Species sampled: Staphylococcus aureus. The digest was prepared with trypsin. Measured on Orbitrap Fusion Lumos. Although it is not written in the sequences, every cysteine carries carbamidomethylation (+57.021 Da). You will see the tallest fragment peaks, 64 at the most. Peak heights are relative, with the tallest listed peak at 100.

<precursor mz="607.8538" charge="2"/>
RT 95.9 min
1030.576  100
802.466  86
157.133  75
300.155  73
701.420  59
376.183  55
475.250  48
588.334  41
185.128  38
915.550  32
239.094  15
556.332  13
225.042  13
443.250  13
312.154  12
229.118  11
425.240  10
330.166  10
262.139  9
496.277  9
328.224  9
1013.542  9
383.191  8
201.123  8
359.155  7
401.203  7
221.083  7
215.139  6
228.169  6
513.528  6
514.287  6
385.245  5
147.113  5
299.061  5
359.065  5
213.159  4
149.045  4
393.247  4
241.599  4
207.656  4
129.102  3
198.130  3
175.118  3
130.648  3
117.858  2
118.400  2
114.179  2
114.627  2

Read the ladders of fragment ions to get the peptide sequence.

From precursor m/z 607.8538 and charge 2+, the neutral mass comes to 1213.693 Da.

Reading the y ions from the C-terminus, with water plus a proton (19.018) as the start:
y1 147.113: +128.095 = K
y2 262.139: +115.026 = D
y3 376.183: +114.044 = N
y4 475.250: +99.067 = V
y5 588.334: +113.084 = L/I
y6 701.420: +113.086 = L/I
y7 802.466: +101.046 = T
y8 915.550: +113.084 = L/I
y9 1030.576: +115.026 = D
The last y ion falls 184.12 short of MH+, which corresponds to possibly A + L/I

Here is the b series, read from the N-terminus and starting from a proton (1.007):
b2 185.128: +184.121 = possibly A + L/I
b3 300.155: +115.027 = D
b5 514.287: +214.132 = possibly L/I + T

Sequence with mass gaps: {184.121}DLTLLVNDK. L is written for L/I.

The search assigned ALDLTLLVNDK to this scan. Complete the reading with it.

184.121: AL, 184.121 by calculation
Its calculated mass is 1213.692 Da, and the precursor gives 1213.693.

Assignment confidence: 99%
Peak identities: y9+ (1030.576) | y7+ (802.466) | a2+ (157.133) | b3+ (300.155) | y6+ (701.420) | y3+ (376.183) | y4+ (475.250) | y5+ (588.334) | b2+ (185.128) | y8+ (915.550) | internal LDLT (443.250) | internal DLT-H2O (312.154) | internal LD (229.118) | internal DLT (330.166) | y2+ (262.139) | b5-H2O+ (496.277) | internal LTL (328.224) | y9-NH3+ (1013.542) | internal LD-CO (201.123) | y3-NH3+ (359.155) | internal LT (215.139) | b5+ (514.287) | y1+ (147.113) | internal LV (213.159) | y1-H2O+ (129.102)